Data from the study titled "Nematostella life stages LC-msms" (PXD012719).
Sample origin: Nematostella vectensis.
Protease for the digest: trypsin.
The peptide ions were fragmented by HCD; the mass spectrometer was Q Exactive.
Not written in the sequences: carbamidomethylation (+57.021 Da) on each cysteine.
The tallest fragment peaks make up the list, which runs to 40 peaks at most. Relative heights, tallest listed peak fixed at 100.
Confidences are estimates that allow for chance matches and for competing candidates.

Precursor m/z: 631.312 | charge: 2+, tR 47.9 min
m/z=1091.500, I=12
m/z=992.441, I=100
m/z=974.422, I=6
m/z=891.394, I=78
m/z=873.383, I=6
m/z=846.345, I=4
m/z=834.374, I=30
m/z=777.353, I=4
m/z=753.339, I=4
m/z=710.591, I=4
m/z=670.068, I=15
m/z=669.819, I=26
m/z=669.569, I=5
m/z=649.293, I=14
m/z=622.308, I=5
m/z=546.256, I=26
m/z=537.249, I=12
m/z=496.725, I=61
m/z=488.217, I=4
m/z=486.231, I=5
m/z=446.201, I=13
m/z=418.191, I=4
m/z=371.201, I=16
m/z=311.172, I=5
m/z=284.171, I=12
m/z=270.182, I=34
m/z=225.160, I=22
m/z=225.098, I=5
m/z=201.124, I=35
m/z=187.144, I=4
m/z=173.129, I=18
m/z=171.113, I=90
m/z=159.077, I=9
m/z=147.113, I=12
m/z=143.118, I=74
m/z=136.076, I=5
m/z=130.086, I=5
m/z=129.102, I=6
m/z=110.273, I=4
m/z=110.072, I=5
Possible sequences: {"GLVTGGQYDSHK": 0.99}
Mods: none; Bond coverage: 10 of 11; Source protein: Peptidase C1A papain C-terminal domain-containing protein (NEMVEDRAFT_v1g191860, A7SNX0); Position in protein: 89-100; Neutral mass: 1260.609 Da; Order not shown by the fragments: G1-L2
Peak labels:
y1 +K 147.113
y2 +H 284.171
y3 +S 371.201
y4 +D 486.231
y5 +Y 649.293
y6 +Q 777.353
y7 +G 834.374
y8 +G 891.394
y8^2 446.201
y9 +T 992.441
y9^2 496.725
y10 +V 1091.500
y10^2 546.256
b2 +GL 171.113
b3 +V 270.182
y1-H2O 129.102
y1-NH3 130.086
y8-H2O 873.383
y9-H2O 974.422
y9-NH3^2 488.217
y10-H2O^2 537.249
a2 143.118
prec-H2O^2 622.308
int. TG 159.077
int. VT-CO 173.129
int. VT 201.124
int. SH 225.098
Imm-H 110.072
Imm-Y 136.076